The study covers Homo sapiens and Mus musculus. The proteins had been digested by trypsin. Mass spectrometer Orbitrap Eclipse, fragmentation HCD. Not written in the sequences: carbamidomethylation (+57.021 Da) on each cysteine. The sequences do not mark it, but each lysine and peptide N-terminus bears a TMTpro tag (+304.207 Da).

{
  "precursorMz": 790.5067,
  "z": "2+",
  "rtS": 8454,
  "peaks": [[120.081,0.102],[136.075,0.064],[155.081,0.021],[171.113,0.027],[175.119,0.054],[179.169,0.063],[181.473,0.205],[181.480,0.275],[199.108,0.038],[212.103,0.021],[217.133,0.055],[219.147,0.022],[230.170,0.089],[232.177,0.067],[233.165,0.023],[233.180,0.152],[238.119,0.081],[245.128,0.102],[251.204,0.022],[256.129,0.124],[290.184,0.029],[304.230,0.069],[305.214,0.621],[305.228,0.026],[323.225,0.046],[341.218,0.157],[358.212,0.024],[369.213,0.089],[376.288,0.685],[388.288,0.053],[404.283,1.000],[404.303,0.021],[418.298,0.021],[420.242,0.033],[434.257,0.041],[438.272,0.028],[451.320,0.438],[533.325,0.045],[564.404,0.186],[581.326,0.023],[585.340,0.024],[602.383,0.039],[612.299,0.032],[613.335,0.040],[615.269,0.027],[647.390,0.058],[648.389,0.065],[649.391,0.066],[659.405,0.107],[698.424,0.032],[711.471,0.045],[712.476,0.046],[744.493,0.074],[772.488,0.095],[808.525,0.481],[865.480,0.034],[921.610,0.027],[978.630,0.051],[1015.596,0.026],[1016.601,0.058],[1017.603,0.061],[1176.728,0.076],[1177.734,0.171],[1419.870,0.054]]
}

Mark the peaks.
120.081 imm F | 171.113 int(GL) | 199.108 int(PT) | 217.133 int(PF-CO) | 238.119 int(PTG-H2O) | 245.128 int(PF) | 256.129 int(PTG) | 305.214 intact tag | 358.212 int(LPF) | 369.213 int(PTGL) | 376.288 a1 | 404.283 b1 | 451.320 y1 | 564.404 y2 | 602.383 b3 | 613.335 int(PTGLPF) | 659.405 b4 | 711.471 y3 | 744.493 a5 | 772.488 b5 | 808.525 y4 | 921.610 y5 | 978.630 y6 | 1016.601 b7 | 1017.603 b7 13C | 1176.728 y8

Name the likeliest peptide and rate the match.
VPTGLPFIK (prob. 99%)